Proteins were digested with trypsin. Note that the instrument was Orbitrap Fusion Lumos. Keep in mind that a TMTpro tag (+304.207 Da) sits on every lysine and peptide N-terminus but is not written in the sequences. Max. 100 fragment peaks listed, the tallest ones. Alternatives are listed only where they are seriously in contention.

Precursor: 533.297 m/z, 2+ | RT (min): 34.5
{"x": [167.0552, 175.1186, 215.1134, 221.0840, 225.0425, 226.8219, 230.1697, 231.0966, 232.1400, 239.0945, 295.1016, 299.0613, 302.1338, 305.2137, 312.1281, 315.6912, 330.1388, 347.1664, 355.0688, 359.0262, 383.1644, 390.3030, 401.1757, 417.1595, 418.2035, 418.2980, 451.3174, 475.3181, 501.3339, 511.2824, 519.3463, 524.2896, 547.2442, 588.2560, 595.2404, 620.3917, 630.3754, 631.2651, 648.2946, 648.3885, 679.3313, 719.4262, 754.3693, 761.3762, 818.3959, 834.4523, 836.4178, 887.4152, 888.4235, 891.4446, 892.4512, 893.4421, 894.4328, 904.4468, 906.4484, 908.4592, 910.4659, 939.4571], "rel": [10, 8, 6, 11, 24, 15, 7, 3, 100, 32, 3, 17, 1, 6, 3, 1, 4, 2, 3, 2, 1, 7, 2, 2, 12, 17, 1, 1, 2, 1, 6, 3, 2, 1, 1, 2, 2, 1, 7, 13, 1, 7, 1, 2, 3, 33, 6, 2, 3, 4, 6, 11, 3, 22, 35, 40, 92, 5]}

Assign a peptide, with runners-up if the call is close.
ITEADGR - firm

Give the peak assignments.
  175.1186 y1
  232.1400 y2
  347.1664 y3
  418.2035 y4
  547.2442 y5
  648.2946 y6
  418.2980 b1
  519.3463 b2
  648.3885 b3
  719.4262 b4
  834.4523 b5
  215.1134 y2-NH3
  330.1388 y3-NH3
  401.1757 y4-NH3
  631.2651 y6-NH3
  501.3339 b2-H2O
  630.3754 b3-H2O
  390.3030 a1
  620.3917 a3
  524.2896 prec-H2O 2+
  302.1338 int TEA
  417.1595 int TEAD
  305.2137 whole tag

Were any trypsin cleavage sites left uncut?
Missed cleavages: none.

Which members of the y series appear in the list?
y1, y2, y3, y4, y5 and y6.

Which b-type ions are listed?
b1, b2, b3, b4 and b5.

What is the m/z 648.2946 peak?
You are looking at y6 at m/z 648.2946, which corresponds to the last 6 residues (TEADGR), charge 1+.